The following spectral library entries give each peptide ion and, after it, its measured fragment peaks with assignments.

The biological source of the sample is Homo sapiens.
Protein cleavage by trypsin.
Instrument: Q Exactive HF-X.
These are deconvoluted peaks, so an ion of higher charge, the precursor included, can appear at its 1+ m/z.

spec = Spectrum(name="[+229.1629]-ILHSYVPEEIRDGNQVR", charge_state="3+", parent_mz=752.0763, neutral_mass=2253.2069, mzs=[110.071, 112.087, 136.076, 155.126, 156.123, 158.093, 158.130, 158.137, 166.061, 173.150, 175.119, 175.157, 176.160, 186.153, 188.160, 199.108, 223.108, 223.156, 225.099, 227.103, 230.171, 248.181, 251.103, 251.152, 273.213, 274.188, 301.208, 315.260, 338.183, 343.255, 356.146, 376.276, 388.162, 432.249, 456.339, 487.231, 489.361, 515.286, 565.404, 573.311, 593.398, 600.316, 624.338, 652.436, 662.420, 675.425, 680.431, 688.338, 762.457, 797.488, 815.499, 825.483, 827.414, 843.494, 914.568, 925.521, 940.496, 942.562, 951.445, 957.524, 1008.558, 1069.541, 1072.716, 1086.567, 1139.608, 1156.565, 1198.580, 1210.636, 1252.628, 1278.615, 1282.674, 1285.682, 1295.636, 1312.663, 1348.681, 1351.767, 1365.780, 1411.731, 1439.800, 1488.772, 1574.795, 1643.808, 1644.799, 1661.828, 1681.915, 1781.870, 1798.887, 1894.956, 1912.972, 1954.050, 1981.039, 2000.265, 2026.058, 2080.082, 2083.085, 2098.098, 2157.391, 2174.398, 2237.209, 2254.216], intensities=[23, 4, 10, 3, 3, 4, 3, 3, 3, 5, 33, 3, 3, 3, 4, 3, 4, 3, 7, 5, 71, 3, 5, 12, 4, 3, 10, 21, 4, 34, 6, 11, 4, 7, 26, 4, 5, 4, 7, 29, 31, 2, 6, 9, 27, 4, 44, 8, 4, 7, 13, 14, 4, 17, 6, 4, 4, 6, 4, 26, 4, 3, 3, 9, 2, 3, 2, 3, 10, 3, 16, 7, 30, 13, 2, 4, 5, 3, 100, 3, 5, 2, 4, 18, 3, 4, 19, 3, 18, 4, 4, 3, 5, 4, 3, 39, 10, 2, 5, 91], assignment=["imm(H)", "imm(R-NH3)", "imm(Y)", "", "", "y1-NH3", "", "", "", "", "y1", "", "", "", "", "internal PE-CO", "internal SY-CO", "internal LH-CO", "internal HS", "internal PE", "tag ion", "", "internal SY", "internal LH", "", "y2", "", "a1", "internal LHS", "b1", "internal PEE", "", "internal HSY", "", "b2", "internal HSYV", "", "", "a3", "y5", "b3", "", "", "a4", "b4-H2O", "", "b4", "y6", "", "", "a5", "b5-H2O", "y7-NH3", "b5", "a6", "", "y8-NH3", "b6", "", "y8", "", "y9-NH3", "", "y9", "", "", "y10-NH3", "", "", "", "", "", "y11-NH3", "y11", "", "", "", "y12", "", "", "y13", "y14-H2O", "y14-NH3", "y14", "b12", "y15-NH3", "y15", "y16-NH3", "", "", "b15", "", "", "", "", "", "", "", "", "parent"])
Est. probability: 0.99

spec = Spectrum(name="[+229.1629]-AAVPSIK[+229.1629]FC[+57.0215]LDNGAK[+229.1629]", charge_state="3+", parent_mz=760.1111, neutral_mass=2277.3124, mzs=[143.118, 155.126, 156.123, 158.130, 158.136, 173.150, 175.157, 176.160, 185.092, 186.153, 188.160, 197.129, 215.116, 217.129, 218.126, 230.171, 248.181, 273.213, 280.166, 288.200, 301.208, 313.244, 315.198, 330.271, 344.250, 371.242, 371.260, 372.245, 376.276, 443.319, 447.314, 463.259, 471.314, 501.323, 504.335, 601.351, 618.379, 627.441, 655.398, 655.435, 716.378, 733.406, 740.489, 768.483, 774.512, 785.510, 802.504, 846.490, 934.539, 961.537, 969.617, 971.625, 1006.518, 1075.617, 1097.749, 1118.690, 1125.741, 1135.574, 1153.590, 1190.646, 1244.815, 1272.815, 1304.689, 1341.829, 1353.716, 1355.725, 1360.902, 1404.848, 1432.840, 1433.740, 1504.821, 1510.847, 1517.932, 1545.924, 1579.851, 1623.930, 1633.866, 1636.876, 1650.891, 1653.900, 1660.954, 1711.967, 1731.996, 1749.947, 1774.995, 1791.002, 1808.018, 1832.018, 1876.061, 1908.091, 1964.072, 1969.095, 1971.089, 1979.125, 2049.161, 2104.177, 2107.186, 2122.202, 2261.307, 2278.322], intensities=[2, 3, 3, 2, 2, 8, 3, 4, 3, 7, 6, 1, 2, 3, 3, 100, 2, 17, 1, 3, 38, 2, 2, 2, 16, 1, 2, 95, 25, 23, 8, 2, 76, 2, 15, 4, 35, 2, 7, 5, 2, 13, 3, 4, 2, 2, 4, 8, 2, 4, 2, 3, 12, 2, 5, 2, 16, 2, 13, 12, 5, 5, 2, 2, 2, 4, 2, 8, 8, 2, 5, 11, 2, 2, 2, 3, 4, 2, 9, 21, 17, 4, 2, 2, 4, 5, 50, 4, 2, 5, 5, 3, 3, 4, 6, 5, 4, 56, 9, 95], assignment=["", "", "", "", "", "", "", "", "internal PS", "", "", "internal VP", "", "", "", "tag ion", "", "a1", "", "", "b1", "", "", "", "a2", "", "", "b2", "y1", "a3", "y2", "", "b3", "", "y3", "y4-NH3", "y4", "", "b5", "internal PSIK[+229.1629]", "y5-NH3", "y5", "a6", "b6", "", "", "internal PSIK[+229.1629]F", "y6", "", "", "", "", "y7", "", "a7", "", "b7", "y8-H2O", "y8", "", "a8", "b8", "", "", "", "", "", "a9", "b9", "", "", "y9", "a10", "b10", "", "y10", "", "", "", "", "b11", "", "", "", "b12", "y12-NH3", "y12", "b13", "", "", "", "", "", "", "", "", "", "", "", "parent"])
Est. probability: 0.99

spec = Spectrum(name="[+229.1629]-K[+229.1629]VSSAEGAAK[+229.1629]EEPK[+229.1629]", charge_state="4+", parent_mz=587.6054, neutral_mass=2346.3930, mzs=[156.124, 158.136, 173.150, 176.160, 186.153, 188.160, 214.256, 230.171, 316.201, 318.214, 319.210, 376.277, 473.330, 559.435, 584.362, 602.372, 658.503, 686.498, 745.535, 773.530, 815.448, 832.567, 860.562, 903.604, 931.599, 1002.582, 1032.648, 1060.644, 1088.672, 1117.665, 1159.707, 1188.701, 1259.741, 1276.763, 1287.770, 1416.814, 1487.853, 1574.884, 1588.912, 1604.022, 1606.029, 1616.999, 1661.916, 1717.955, 1718.045, 1720.968, 1746.042, 1760.982, 1761.148, 1847.092, 1875.084, 1962.119, 1990.148, 2015.133, 2020.144, 2033.153, 2037.169, 2118.243, 2160.259, 2172.266, 2175.275, 2190.281, 2329.397, 2347.407], intensities=[1, 1, 2, 1, 1, 1, 2, 16, 2, 1, 1, 3, 17, 4, 2, 3, 5, 3, 2, 4, 1, 4, 4, 3, 3, 2, 2, 8, 2, 6, 5, 7, 3, 3, 5, 2, 2, 2, 3, 1, 1, 3, 4, 3, 1, 2, 6, 3, 7, 5, 11, 2, 1, 2, 1, 12, 10, 4, 1, 4, 3, 73, 4, 100], assignment=["", "", "", "", "", "", "", "tag ion", "", "", "", "y1", "y2", "a1", "y3-H2O", "y3", "a2", "b2", "a3", "b3", "", "a4", "b4", "a5", "b5", "", "a6", "b6", "y5", "b7", "y6", "b8", "b9", "", "y8", "y9", "y10", "y11", "", "", "", "b10", "y12", "", "a11", "", "b11", "y13", "", "a12", "b12", "", "", "", "", "", "", "", "", "", "", "", "", "parent"])
Est. probability: 0.99